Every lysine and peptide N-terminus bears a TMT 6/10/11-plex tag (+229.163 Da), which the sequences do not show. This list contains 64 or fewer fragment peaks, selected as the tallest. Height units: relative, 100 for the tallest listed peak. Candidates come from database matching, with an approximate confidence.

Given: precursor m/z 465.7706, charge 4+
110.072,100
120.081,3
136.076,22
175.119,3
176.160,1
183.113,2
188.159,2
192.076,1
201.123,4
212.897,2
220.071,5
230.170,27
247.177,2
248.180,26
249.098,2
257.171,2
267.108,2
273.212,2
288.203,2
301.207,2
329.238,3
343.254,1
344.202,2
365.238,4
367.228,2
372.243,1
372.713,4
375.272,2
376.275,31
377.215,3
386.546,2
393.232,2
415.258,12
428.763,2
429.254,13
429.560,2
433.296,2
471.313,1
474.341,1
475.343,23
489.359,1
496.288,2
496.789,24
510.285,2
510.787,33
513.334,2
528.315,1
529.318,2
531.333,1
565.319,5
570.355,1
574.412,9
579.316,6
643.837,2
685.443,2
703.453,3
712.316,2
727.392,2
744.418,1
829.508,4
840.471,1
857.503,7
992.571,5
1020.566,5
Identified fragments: 110.072 (Imm-H) | 136.076 (Imm-Y) | 230.170 (tag ion) | 249.098 (int HE-H2O) | 267.108 (int HE) | 273.212 (a1) | 301.207 (b1) | 344.202 (b4²⁺) | 372.713 (b5²⁺) | 376.275 (y1) | 386.546 (b8³⁺) | 429.254 (b6²⁺) | 429.560 (b9³⁺) | 475.343 (y2) | 510.787 (b7²⁺) | 574.412 (y3) | 579.316 (b8²⁺) | 643.837 (b9²⁺) | 685.443 (y4-H2O) | 703.453 (y4) | 727.392 (b5-NH3) | 744.418 (b5) | 829.508 (a6) | 840.471 (b6-NH3) | 857.503 (b6) | 992.571 (a7) | 1020.566 (b7)
Putative IDs:
  ARTEGLYHEVVK | 99%
PTMs: only the fixed ones; Theoretical neutral mass: 1859.0671 Da; Precursor error: -7.4 ppm; Bonds covered: 9 of 11; Protein match: [histone H3]-lysine(4) N-trimethyltransferase (SMYD1, A0A3Q2I5T8); Location: 380-391; Organism: Equus caballus; Neutral mass: 1859.053 Da

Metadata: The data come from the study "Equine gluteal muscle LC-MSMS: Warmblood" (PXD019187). Organism: Equus caballus. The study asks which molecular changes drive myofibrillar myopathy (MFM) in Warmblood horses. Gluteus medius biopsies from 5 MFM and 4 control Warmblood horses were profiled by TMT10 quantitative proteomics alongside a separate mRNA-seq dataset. Protein digestion was performed with trypsin. Instrument | Q Exactive HF.